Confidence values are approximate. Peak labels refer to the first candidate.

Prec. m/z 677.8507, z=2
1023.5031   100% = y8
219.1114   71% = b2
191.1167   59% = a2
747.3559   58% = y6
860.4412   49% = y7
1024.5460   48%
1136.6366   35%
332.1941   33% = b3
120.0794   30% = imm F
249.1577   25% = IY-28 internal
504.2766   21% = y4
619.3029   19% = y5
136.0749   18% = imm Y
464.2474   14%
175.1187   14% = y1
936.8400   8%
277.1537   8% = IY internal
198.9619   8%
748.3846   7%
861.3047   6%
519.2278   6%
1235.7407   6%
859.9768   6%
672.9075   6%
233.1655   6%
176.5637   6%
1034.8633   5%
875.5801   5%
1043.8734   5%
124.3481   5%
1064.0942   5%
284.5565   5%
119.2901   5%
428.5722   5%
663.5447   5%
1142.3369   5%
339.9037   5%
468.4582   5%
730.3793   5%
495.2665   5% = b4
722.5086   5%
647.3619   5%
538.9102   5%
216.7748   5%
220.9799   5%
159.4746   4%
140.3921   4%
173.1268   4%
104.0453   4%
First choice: AFIYLQDSIER
Confidence: very high
Bond coverage: 7 of 10

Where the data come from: The biological material was derived from Homo sapiens. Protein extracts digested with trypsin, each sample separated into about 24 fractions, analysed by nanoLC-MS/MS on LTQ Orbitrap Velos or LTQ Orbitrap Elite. The sample was digested using trypsin. Fragmentation: HCD.